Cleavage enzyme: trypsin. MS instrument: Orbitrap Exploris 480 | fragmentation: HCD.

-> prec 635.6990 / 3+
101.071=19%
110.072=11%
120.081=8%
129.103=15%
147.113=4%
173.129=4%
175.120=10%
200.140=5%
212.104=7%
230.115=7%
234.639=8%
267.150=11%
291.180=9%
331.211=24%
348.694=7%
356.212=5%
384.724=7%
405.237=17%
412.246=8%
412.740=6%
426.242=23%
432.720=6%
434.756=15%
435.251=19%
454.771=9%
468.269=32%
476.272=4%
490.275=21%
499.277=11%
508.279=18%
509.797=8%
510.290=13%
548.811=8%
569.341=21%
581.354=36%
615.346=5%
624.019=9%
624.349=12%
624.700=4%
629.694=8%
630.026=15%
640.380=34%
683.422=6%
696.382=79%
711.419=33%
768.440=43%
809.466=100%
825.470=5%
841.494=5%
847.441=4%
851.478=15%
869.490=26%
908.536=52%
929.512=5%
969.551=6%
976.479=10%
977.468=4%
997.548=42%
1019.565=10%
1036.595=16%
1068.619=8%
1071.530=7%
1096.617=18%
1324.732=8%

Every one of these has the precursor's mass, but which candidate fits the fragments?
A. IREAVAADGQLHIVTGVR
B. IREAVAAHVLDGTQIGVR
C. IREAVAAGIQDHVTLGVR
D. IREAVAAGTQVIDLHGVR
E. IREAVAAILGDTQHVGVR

Option: D; peptide: IREAVAAGTQVIDLHGVR. b and y ions that find a matching peak: 6 for A, 6 for B, 8 for C, 26 for D and 6 for E.

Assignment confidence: confident, 99%
Marked peaks:
175.120,y_1+
331.211,y_3+
468.269,y_4+
234.639,y_4++
581.354,y_5+
291.180,y_5++
696.382,y_6+
348.694,y_6++
809.466,y_7+
405.237,y_7++
908.536,y_8+
454.771,y_8++
1036.595,y_9+
569.341,b_5+
640.380,b_6+
711.419,b_7+
356.212,b_7++
768.440,b_8+
384.724,b_8++
869.490,b_9+
435.251,b_9++
997.548,b_10+
499.277,b_10++
1096.617,b_11+
548.811,b_11++
1324.732,b_13+
1019.565,y_9-NH3+
509.797,y_9-H2O++
510.290,y_9-NH3++
624.349,y_12-H2O++
851.478,b_9-H2O+
426.242,b_9-H2O++
490.275,b_10-H2O++
683.422,a_7+
841.494,a_9+
969.551,a_10+
1068.619,a_11+
629.694,precursor-H2O+++
630.026,precursor-NH3+++
212.104,internal TQ-H2O
230.115,internal TQ
101.071,imm(Q)
110.072,imm(H)